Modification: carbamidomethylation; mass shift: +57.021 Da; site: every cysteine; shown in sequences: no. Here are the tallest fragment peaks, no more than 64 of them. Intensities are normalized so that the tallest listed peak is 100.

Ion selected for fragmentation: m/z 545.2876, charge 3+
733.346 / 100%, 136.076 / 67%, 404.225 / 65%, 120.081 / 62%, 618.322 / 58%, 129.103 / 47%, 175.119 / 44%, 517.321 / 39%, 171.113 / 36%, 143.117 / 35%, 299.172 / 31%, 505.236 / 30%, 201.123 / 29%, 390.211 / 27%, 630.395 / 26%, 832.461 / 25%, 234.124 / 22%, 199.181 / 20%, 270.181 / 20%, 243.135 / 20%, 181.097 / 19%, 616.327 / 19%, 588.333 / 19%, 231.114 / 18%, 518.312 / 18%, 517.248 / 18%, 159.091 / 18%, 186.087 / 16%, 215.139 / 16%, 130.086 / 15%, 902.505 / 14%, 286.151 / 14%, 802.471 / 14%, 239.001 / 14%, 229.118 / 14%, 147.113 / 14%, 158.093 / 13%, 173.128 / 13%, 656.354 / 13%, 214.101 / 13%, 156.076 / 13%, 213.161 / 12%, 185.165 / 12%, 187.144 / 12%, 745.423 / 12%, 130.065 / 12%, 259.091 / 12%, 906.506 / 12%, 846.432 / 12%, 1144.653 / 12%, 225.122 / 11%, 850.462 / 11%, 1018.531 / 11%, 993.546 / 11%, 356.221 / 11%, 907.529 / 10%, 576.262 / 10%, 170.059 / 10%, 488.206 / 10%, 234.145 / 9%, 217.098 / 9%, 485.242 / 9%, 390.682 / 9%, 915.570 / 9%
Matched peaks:
175.119 y1+
404.225 y3+
630.395 y5+
745.423 y6+
832.461 y7+
1018.531 y9+
171.113 b2+
270.181 b3+
158.093 y1-NH3+
286.151 y2-NH3+
143.117 a2+
299.172 internal VAQ
120.081 F immonium
Best candidate: AVVAQFDASDLITQR
Estimated confidence: near certain
Mods: none; Theoretical neutral mass: 1632.8471 Da; Protein's organism: Elysia crispata; Precursor neutral mass: 1632.841 Da; Order not shown by the fragments: A1-V2, A4-F6, D7-A8, T13-Q14

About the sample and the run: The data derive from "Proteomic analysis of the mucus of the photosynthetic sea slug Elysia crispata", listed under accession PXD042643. Species sampled: Elysia crispata. Sample details: material: mucus; time: adult. Digested with trypsin. Instrument = Q Exactive; fragmentation = HCD.